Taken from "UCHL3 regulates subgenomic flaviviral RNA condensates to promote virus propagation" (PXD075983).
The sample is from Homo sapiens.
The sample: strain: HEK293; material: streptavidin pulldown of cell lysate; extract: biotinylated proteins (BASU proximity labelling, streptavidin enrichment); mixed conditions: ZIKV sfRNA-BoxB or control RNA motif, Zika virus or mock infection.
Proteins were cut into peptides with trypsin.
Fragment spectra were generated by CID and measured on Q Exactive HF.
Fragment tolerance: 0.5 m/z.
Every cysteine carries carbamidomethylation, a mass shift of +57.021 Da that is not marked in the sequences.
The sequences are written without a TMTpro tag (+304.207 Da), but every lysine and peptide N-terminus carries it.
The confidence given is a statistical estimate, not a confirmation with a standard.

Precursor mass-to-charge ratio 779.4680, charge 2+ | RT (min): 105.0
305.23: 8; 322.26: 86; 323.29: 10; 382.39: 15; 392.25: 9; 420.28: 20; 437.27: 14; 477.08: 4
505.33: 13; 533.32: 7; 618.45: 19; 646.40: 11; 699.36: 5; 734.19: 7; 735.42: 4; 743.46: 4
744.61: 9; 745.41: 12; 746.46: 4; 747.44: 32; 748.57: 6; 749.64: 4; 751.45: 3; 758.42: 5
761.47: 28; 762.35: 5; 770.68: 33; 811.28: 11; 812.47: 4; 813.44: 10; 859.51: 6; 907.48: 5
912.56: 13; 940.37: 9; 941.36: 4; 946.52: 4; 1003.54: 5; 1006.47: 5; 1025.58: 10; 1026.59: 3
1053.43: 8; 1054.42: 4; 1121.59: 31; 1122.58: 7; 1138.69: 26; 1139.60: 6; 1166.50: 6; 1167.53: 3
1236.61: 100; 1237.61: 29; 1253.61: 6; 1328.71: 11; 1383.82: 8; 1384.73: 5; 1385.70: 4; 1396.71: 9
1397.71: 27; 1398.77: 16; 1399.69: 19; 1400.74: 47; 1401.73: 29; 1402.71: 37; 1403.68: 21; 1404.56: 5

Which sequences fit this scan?
DLLVNSGPLAVR
P(correct): 99%

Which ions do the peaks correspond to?
392.25 = a1 | 420.28 = b1 | 505.33 = a2 | 533.32 = b2 | 618.45 = a3 | 646.40 = b3 | 699.36 = y7 | 745.41 = b4 | 746.46 = b4 isotope | 770.68 = prec-H2O^2+ | 813.44 = y8 | 859.51 = b5 | 912.56 = y9 | 946.52 = b6 | 1003.54 = b7 | 1025.58 = y10 | 1026.59 = y10 isotope | 1138.69 = y11 | 1139.60 = y11 isotope | 1383.82 = b11 | 1384.73 = b11 isotope

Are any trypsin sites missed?
Missed sites: 0.

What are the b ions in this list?
b1, b2, b3, b4, b5, b6, b7 and b11.

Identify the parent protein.
Kinesin-like protein KIF18A (KIF18A, Q8NI77), residues 169 to 180.